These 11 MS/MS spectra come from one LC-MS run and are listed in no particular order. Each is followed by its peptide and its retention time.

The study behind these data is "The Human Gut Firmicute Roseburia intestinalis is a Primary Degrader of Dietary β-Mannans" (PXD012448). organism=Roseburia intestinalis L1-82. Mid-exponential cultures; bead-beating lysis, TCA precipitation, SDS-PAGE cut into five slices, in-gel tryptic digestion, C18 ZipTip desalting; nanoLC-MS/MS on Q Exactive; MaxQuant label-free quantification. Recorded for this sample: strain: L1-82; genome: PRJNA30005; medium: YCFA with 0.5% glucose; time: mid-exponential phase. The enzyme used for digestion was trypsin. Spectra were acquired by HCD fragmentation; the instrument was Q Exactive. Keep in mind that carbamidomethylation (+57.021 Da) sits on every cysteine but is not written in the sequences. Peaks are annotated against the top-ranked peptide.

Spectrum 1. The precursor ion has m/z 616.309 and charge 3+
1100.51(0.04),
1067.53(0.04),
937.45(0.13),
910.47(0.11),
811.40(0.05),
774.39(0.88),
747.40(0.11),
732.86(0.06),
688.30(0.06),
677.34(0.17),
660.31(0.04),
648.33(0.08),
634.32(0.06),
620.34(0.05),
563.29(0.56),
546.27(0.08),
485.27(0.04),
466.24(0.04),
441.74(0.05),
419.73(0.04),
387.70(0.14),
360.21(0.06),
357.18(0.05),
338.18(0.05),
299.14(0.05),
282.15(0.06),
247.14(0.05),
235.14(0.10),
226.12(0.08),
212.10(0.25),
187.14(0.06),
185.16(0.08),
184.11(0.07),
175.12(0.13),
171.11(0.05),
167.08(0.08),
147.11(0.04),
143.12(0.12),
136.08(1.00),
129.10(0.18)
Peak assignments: {"136.08": "immonium Y", "175.12": "y1", "184.11": "internal-PN-CO", "212.10": "internal-PN", "226.12": "internal-PQ", "235.14": "a2", "282.15": "y4++", "338.18": "y2", "357.18": "internal-ENI", "387.70": "y6++", "466.24": "y3", "485.27": "internal-KENI", "546.27": "y4-NH3", "563.29": "y4", "634.32": "b5", "660.31": "y5-NH3", "677.34": "y5", "747.40": "b6", "774.39": "y6", "910.47": "b7", "937.45": "y7", "1100.51": "y8"}
Possible sequences:
* VYKENIYYPNPQYR - firm, 99%
Recorded at 21.3 min

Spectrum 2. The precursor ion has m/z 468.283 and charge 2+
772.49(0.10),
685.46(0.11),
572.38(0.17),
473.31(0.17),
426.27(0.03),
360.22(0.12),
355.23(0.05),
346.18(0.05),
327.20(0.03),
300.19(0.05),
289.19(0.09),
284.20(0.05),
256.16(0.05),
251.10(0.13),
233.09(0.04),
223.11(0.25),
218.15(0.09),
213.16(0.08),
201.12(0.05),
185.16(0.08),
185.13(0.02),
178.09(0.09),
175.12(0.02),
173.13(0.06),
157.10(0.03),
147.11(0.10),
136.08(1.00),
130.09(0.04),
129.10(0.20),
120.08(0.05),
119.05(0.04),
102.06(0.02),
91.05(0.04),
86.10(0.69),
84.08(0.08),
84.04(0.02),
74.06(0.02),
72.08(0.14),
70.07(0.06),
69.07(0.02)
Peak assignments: {"72.08": "immonium V", "84.08": "immonium K-NH3", "86.10": "immonium L/I", "129.10": "y1-H2O", "130.09": "y1-NH3", "136.08": "immonium Y", "147.11": "y1", "185.13": "internal-IA", "185.16": "internal-IV-CO", "201.12": "y2-NH3", "213.16": "internal-IV", "218.15": "y2", "223.11": "a2", "233.09": "b2-H2O", "251.10": "b2", "256.16": "internal-IAA", "284.20": "internal-VIA", "289.19": "y3", "300.19": "internal-SIV", "327.20": "internal-IAAA", "346.18": "b3-H2O", "355.23": "internal-VIAA", "360.22": "y4", "473.31": "y5", "572.38": "y6", "685.46": "y7", "772.49": "y8"}
Possible sequences:
* YSIVIAAAK - firm, 99%
Recorded at 25.2 min

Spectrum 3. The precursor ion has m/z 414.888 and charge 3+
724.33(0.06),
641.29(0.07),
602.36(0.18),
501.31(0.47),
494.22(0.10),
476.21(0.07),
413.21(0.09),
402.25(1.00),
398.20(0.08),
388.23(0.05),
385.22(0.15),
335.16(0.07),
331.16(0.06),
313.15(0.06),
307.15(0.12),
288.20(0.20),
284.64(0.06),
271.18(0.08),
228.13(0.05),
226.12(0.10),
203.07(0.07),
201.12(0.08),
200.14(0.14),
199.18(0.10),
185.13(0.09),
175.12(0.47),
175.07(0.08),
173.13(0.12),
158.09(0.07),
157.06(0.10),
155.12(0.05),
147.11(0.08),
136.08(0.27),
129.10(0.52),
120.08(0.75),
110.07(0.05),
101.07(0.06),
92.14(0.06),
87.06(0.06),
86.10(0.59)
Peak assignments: {"86.10": "immonium L/I", "87.06": "immonium N", "120.08": "immonium F", "136.08": "immonium Y", "158.09": "y1-NH3", "173.13": "internal-TV-CO", "175.07": "a2", "175.12": "y1", "200.14": "internal-NI-CO", "201.12": "internal-TV", "203.07": "b2", "228.13": "internal-NI", "271.18": "y2-NH3", "288.20": "y2", "313.15": "b3-H2O", "331.16": "b3", "385.22": "y3-NH3", "402.25": "y3", "476.21": "b4-H2O", "494.22": "b4", "501.31": "y4", "602.36": "y5", "641.29": "b5", "724.33": "b6-H2O"}
Possible sequences:
* SDKYFTVNIR - firm, 99%
Recorded at 22.6 min

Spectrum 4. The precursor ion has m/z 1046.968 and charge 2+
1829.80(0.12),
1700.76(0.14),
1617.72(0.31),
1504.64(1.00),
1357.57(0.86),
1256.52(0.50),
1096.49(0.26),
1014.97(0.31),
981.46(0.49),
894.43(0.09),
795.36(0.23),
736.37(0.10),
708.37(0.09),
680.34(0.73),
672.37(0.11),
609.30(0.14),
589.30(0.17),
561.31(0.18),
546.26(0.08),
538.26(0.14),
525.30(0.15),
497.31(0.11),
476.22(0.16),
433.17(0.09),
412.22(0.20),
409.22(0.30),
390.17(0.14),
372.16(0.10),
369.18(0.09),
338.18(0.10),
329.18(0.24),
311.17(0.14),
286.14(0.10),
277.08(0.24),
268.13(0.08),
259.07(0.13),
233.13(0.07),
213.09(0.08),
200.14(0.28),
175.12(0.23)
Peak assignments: {"175.12": "y1", "200.14": "b2", "259.07": "internal-EM[+15.9949]-H2O", "277.08": "internal-EM[+15.9949]", "286.14": "internal-VDA", "311.17": "b3-H2O", "329.18": "b3", "338.18": "y2", "372.16": "internal-EM[+15.9949]I-H2O", "390.17": "internal-EM[+15.9949]I", "409.22": "y3", "412.22": "b4-CH4SO", "476.22": "b4", "525.30": "b5-CH4SO", "538.26": "y4", "561.31": "a5", "589.30": "b5", "609.30": "y5", "672.37": "b6-CH4SO", "680.34": "y6", "708.37": "a6", "736.37": "b6", "795.36": "y7", "894.43": "y8", "981.46": "y9", "1014.97": "parent-CH4SO++", "1096.49": "y10", "1256.52": "y11", "1357.57": "y12", "1504.64": "y13", "1617.72": "y14", "1700.76": "y15-CH4SO", "1829.80": "y16-CH4SO"}
Possible sequences:
* AKEM[+15.9949]IFTCDSVDAAEAYR - firm, 99%
Recorded at 25.9 min

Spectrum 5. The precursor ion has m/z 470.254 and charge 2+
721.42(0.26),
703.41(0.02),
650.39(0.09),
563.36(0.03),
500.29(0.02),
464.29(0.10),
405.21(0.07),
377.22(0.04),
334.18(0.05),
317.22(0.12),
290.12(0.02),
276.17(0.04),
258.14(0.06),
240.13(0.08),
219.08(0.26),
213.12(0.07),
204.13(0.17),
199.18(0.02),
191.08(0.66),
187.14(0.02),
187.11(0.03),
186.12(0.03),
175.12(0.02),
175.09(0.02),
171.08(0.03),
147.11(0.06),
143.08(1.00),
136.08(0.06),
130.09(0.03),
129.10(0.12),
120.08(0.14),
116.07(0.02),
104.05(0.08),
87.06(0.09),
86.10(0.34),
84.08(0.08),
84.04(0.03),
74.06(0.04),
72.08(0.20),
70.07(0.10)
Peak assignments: {"72.08": "immonium V", "84.08": "immonium K-NH3", "86.10": "immonium L/I", "104.05": "immonium M", "120.08": "immonium F", "129.10": "y1-H2O", "130.09": "y1-NH3", "147.11": "y1", "186.12": "y2-H2O", "187.11": "y2-NH3", "191.08": "a2", "204.13": "y2", "219.08": "b2", "240.13": "internal-ASV-H2O", "258.14": "internal-ASV", "290.12": "b3", "317.22": "y3", "334.18": "internal-SVF", "405.21": "internal-ASVF", "464.29": "y4", "563.36": "y5", "650.39": "y6", "703.41": "y7-H2O", "721.42": "y7"}
Possible sequences:
* SMASVFLGK - firm, 99%
Recorded at 31.5 min

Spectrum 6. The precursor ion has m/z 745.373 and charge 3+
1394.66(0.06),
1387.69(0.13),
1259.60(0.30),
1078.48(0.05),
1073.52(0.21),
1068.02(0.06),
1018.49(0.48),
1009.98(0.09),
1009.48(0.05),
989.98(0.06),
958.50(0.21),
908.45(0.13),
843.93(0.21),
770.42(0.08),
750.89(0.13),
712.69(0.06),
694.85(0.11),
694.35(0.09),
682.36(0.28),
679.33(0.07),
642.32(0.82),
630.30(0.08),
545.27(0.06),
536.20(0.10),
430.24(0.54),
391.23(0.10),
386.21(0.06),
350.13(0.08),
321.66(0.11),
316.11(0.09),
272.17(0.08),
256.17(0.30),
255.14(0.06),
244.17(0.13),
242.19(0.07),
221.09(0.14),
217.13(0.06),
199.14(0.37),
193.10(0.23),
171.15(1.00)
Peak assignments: {"171.15": "a2", "193.10": "internal-GY-CO", "199.14": "b2", "221.09": "internal-GY", "242.19": "internal-IK", "255.14": "y2-NH3", "256.17": "b3", "272.17": "y2", "316.11": "internal-EGE", "321.66": "y6++", "350.13": "internal-GYE", "430.24": "y4", "545.27": "y5", "630.30": "y11++", "642.32": "y6", "679.33": "y18+++", "694.35": "y12++", "694.85": "y12++ M+1", "750.89": "y13++", "770.42": "y7", "843.93": "y15++", "908.45": "y16++", "958.50": "y9", "989.98": "y17++", "1009.48": "y18-H2O++", "1009.98": "y18-NH3++", "1018.49": "y18++", "1068.02": "y19++", "1073.52": "y10", "1259.60": "y11", "1387.69": "y12"}
Possible sequences:
* VVGYEGEIKWDSTKPDGTPR - firm, 99%
Recorded at 22.8 min

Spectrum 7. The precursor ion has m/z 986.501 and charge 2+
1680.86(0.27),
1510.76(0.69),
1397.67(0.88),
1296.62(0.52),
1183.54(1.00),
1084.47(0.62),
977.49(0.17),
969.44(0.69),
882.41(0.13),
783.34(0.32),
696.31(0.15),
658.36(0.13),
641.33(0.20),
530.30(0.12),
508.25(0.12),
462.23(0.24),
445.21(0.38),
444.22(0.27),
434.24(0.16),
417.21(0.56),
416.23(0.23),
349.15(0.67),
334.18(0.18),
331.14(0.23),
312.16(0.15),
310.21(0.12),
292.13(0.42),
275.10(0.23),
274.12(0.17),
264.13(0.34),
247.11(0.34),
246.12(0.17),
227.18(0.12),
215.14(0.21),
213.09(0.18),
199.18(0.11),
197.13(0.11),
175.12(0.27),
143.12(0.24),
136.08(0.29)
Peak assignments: {"136.08": "immonium Y", "175.12": "y1", "197.13": "internal-LT-H2O", "199.18": "internal-IL-CO", "215.14": "internal-LT", "227.18": "internal-IL", "264.13": "a2", "274.12": "b2-H2O", "275.10": "b2-NH3", "292.13": "b2", "331.14": "b3-H2O", "334.18": "internal-YGI", "349.15": "b3", "434.24": "a4", "444.22": "b4-H2O", "445.21": "b4-NH3", "462.23": "b4", "508.25": "y4", "658.36": "b6-H2O", "696.31": "y6", "783.34": "y7", "882.41": "y8", "969.44": "y9", "977.49": "parent-H2O++", "1084.47": "y10", "1183.54": "y11", "1296.62": "y12", "1397.67": "y13", "1510.76": "y14", "1680.86": "y16"}
Possible sequences:
* QYGILTIVDSVSGMFGER - firm, 99%
Recorded at 70.2 min

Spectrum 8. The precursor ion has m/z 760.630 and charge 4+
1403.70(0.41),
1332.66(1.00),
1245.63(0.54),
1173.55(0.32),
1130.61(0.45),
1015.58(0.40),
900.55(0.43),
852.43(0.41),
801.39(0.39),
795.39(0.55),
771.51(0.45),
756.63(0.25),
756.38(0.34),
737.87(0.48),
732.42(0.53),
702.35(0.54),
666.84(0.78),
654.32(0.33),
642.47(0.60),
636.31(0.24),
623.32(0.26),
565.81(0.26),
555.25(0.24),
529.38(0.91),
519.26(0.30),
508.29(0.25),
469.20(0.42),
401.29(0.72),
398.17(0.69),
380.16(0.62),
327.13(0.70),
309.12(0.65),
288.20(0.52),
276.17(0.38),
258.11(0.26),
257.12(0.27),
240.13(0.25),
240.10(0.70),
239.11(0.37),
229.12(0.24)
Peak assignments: {"229.12": "internal-LD", "239.11": "b2-H2O", "240.10": "b2-NH3", "257.12": "b2", "258.11": "internal-DAA", "276.17": "internal-FK", "288.20": "y2", "327.13": "b3-NH3", "398.17": "b4-NH3", "401.29": "y3", "469.20": "b5-NH3", "508.29": "y8++", "519.26": "internal-FKQD", "529.38": "y4", "555.25": "b6-H2O", "565.81": "y9++", "623.32": "y10++", "642.47": "y5", "654.32": "b7-H2O", "666.84": "y11++", "702.35": "y12++", "737.87": "y13++", "756.38": "parent-NH3++++", "756.63": "parent-NH3++++ M+1", "771.51": "y6", "795.39": "y14++", "801.39": "b8-H2O", "900.55": "y7", "1015.58": "y8", "1130.61": "y9", "1173.55": "b11-NH3", "1245.63": "y10", "1332.66": "y11", "1403.70": "y12"}
Possible sequences:
* QQSAASVFKQDFLDAASDDDEEIKIIR - firm, 99%
Recorded at 43.9 min

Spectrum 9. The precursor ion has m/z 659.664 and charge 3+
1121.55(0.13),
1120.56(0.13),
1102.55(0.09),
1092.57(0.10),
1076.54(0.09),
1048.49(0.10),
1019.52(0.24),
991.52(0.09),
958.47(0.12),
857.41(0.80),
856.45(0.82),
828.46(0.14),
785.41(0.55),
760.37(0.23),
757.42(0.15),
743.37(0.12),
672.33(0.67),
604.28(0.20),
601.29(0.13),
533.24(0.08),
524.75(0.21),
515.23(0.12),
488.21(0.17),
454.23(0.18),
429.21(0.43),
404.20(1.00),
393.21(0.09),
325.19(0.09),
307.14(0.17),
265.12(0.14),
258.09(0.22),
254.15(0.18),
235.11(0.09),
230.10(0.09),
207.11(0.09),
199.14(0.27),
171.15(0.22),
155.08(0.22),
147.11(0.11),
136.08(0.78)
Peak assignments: {"136.08": "immonium Y", "147.11": "y1", "155.08": "internal-PG", "207.11": "internal-AY-CO", "230.10": "internal-PC-CO", "235.11": "internal-AY", "254.15": "internal-PGV", "258.09": "internal-PC", "265.12": "internal-YT", "307.14": "y2", "325.19": "internal-PGVA", "393.21": "b7++", "404.20": "y3", "429.21": "y8++", "454.23": "internal-PGVAE", "488.21": "b4", "515.23": "y4-H2O", "533.24": "y4", "601.29": "b5", "604.28": "y5", "672.33": "b6", "757.42": "a7", "760.37": "y7", "785.41": "b7", "828.46": "a8", "856.45": "b8", "857.41": "y8", "958.47": "y9", "991.52": "a9", "1019.52": "b9", "1092.57": "a10", "1102.55": "b10-H2O", "1120.56": "b10"}
Possible sequences:
* SREDLAIAYTPGVAEPCK - firm, 99%
Recorded at 26.9 min

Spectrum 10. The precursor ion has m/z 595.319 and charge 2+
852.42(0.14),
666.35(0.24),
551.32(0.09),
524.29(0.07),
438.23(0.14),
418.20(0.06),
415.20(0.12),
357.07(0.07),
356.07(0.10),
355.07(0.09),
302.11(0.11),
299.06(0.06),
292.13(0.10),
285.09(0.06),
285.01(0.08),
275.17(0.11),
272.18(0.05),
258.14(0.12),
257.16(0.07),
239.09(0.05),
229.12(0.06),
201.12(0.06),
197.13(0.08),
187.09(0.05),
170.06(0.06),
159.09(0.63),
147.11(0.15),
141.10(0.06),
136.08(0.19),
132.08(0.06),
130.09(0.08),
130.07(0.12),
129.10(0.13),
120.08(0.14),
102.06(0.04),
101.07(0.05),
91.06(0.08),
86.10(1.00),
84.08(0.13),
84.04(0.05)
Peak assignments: {"84.04": "a1", "84.08": "immonium K-NH3", "86.10": "immonium L/I", "101.07": "immonium Q", "129.10": "y1-H2O", "130.09": "y1-NH3", "136.08": "immonium Y", "147.11": "y1", "159.09": "immonium W", "197.13": "a2", "201.12": "internal-DI-CO", "229.12": "internal-DI", "257.16": "y2-H2O", "258.14": "y2-NH3", "275.17": "y2", "292.13": "internal-YQ", "302.11": "internal-WD", "415.20": "internal-LWD", "418.20": "y6-NH3++", "438.23": "y3", "524.29": "b4", "551.32": "y4", "666.35": "y5", "852.42": "y6"}
Possible sequences:
* [-17.0265]-QLLWDIYQK - firm, 99%
Recorded at 64.5 min

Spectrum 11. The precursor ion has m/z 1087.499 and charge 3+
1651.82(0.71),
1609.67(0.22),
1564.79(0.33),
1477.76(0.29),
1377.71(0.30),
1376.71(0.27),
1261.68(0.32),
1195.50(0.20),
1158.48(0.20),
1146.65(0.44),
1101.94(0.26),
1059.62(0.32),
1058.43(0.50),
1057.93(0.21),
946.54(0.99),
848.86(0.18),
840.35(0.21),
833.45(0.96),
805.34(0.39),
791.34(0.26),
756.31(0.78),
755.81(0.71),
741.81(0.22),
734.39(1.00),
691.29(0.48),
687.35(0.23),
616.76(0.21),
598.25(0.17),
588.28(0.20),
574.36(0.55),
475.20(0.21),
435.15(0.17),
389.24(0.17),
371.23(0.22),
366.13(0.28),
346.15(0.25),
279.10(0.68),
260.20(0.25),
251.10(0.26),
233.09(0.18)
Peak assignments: {"251.10": "a2", "260.20": "y2", "279.10": "b2", "346.15": "internal-CGK", "366.13": "b3", "371.23": "y3-H2O", "389.24": "y3", "435.15": "b4-H2O", "475.20": "internal-CGKE", "574.36": "y5", "598.25": "b10++", "691.29": "b12++", "734.39": "y6", "755.81": "b13++", "756.31": "b13++ M+1", "805.34": "b14++", "833.45": "y7", "840.35": "b15-NH3++", "848.86": "b15++", "946.54": "y8", "1057.93": "b19++", "1058.43": "b9", "1059.62": "y9", "1146.65": "y10", "1195.50": "b10", "1261.68": "y11", "1376.71": "y12", "1377.71": "y12 M+1", "1477.76": "y13", "1564.79": "y14", "1609.67": "b14", "1651.82": "y15"}
Possible sequences:
* YDSSQGKYEHADEVSSTDDSIIVCGKEIK - firm, 99%
Recorded at 21.4 min